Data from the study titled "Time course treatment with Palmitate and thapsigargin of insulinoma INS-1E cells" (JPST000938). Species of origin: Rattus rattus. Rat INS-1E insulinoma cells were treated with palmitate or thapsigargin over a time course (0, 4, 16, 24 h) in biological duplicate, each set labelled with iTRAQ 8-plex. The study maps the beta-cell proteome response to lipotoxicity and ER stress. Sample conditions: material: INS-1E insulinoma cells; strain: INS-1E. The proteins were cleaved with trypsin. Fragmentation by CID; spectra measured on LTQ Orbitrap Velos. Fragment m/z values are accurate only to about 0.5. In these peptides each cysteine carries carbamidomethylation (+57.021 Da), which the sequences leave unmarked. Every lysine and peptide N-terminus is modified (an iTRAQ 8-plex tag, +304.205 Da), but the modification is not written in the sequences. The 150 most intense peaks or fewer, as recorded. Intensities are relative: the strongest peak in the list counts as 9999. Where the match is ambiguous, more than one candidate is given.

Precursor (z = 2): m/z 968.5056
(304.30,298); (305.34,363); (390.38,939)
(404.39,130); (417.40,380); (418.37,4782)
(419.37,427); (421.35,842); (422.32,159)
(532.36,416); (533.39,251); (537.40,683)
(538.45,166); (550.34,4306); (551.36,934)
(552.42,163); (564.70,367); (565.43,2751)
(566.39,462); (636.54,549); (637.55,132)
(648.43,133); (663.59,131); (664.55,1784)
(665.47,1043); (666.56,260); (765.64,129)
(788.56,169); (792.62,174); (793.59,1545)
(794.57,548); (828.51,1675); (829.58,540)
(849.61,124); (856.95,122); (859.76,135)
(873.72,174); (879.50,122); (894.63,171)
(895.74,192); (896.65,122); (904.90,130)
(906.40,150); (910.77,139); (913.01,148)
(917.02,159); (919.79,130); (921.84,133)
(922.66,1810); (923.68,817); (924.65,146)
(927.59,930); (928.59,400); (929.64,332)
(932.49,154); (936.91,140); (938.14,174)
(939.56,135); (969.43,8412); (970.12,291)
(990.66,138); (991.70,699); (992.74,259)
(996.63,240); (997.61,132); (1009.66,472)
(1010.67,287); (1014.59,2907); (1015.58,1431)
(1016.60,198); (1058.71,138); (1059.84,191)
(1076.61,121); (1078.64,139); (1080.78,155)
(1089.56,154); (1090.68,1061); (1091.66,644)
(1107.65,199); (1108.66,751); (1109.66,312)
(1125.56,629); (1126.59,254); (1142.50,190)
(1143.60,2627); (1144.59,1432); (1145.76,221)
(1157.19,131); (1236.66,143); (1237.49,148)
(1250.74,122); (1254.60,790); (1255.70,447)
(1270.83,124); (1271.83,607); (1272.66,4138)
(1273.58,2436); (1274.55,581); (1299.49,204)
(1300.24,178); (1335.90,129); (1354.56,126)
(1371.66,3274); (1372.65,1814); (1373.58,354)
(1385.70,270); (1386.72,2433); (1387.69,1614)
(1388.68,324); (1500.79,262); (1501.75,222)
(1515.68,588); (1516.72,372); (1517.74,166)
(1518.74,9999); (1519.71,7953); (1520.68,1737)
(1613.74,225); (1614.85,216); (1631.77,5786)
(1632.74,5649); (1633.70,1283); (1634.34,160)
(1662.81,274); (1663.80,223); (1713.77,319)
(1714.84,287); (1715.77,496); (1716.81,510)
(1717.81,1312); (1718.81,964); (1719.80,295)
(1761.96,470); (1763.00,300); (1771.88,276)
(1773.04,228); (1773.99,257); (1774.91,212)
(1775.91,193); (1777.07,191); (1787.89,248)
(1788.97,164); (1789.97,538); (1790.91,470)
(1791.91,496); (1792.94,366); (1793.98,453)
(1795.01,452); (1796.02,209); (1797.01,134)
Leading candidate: IFVEESVYDEFVR 99%
PTMs: only the fixed ones
Elemental formula: C83[13C]7H134N19[15N]O27
Calculated monoisotopic mass: 1934.9932 Da
Precursor mass error: +1.8 ppm
Matched intensity: 63%
Cleavages seen: 12 of 12
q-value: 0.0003
Measured neutral mass: 1934.997 Da
Order not fixed by the main ion series: none
Peak labels: 390.38 is a(1) | 418.37 is b(1) | 419.37 is b(1) M+1 | 421.35 is y(3) | 422.32 is y(3) M+1 | 532.36 is y(4)-18 | 537.40 is a(2) | 550.34 is y(4) | 551.36 is y(4) M+1 | 565.43 is b(2) | 566.39 is b(2) M+1 | 636.54 is a(3) | 664.55 is b(3) | 793.59 is b(4) | 794.57 is b(4) M+1 | 828.51 is y(6) | 829.58 is y(6) M+1 | 922.66 is b(5) | 923.68 is b(5) M+1 | 927.59 is y(7) | 928.59 is y(7) M+1 | 991.70 is b(6)-18 | 992.74 is b(6)-18 M+1 | 996.63 is y(8)-18 | 1009.66 is b(6) | 1010.67 is b(6) M+1 | 1014.59 is y(8) | 1015.58 is y(8) M+1 | 1090.68 is b(7)-18 | 1091.66 is b(7)-18 M+1 | 1108.66 is b(7) | 1109.66 is b(7) M+1 | 1125.56 is y(9)-18 | 1143.60 is y(9) | 1144.59 is y(9) M+1 | 1254.60 is y(10)-18 | 1271.83 is b(8) | 1272.66 is y(10) | 1273.58 is y(10) M+1 | 1371.66 is y(11) | 1372.65 is y(11) M+1 | 1386.72 is b(9) | 1387.69 is b(9) M+1 | 1500.79 is y(12)-18 | 1515.68 is b(10) | 1516.72 is b(10) M+1 | 1518.74 is y(12) | 1519.71 is y(12) M+1 | 1662.81 is b(11) | 1663.80 is b(11) M+1 | 1761.96 is b(12) | 1763.00 is b(12) M+1